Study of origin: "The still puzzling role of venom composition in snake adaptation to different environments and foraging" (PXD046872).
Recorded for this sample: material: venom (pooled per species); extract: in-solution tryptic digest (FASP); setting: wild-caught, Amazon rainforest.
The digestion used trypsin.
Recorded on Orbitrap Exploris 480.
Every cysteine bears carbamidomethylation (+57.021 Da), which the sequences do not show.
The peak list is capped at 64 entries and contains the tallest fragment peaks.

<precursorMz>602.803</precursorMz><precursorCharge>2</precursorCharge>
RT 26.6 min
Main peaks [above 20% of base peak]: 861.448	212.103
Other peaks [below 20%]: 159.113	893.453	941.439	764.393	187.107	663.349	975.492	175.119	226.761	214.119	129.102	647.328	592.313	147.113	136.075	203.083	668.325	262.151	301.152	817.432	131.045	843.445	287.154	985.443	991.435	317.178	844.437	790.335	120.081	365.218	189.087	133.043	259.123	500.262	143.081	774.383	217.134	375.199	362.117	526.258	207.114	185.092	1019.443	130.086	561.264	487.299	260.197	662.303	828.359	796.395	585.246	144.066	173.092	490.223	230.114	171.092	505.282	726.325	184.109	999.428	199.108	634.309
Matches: {"[Carbamyl]-SVNPTASNMLK": 0.90}
Chemical formula: C49H85N15O18S; Theoretical neutral mass: 1203.5918 Da; Explained intensity: 47%; Bond coverage: 9 of 10
What each peak is:
ion	m/z
y1-H2O+	129.102
y1-NH3+	130.086
b1+	131.045
y1+	147.113
int TA	173.092
int PT	199.108
b2-H2O+	212.103
int VN	214.119
b2+	230.114
y2+	260.197
y4+	505.282
y5+	592.313
y6+	663.349
y7+	764.393
y8-H2O+	843.445
y8+	861.448
y9+	975.492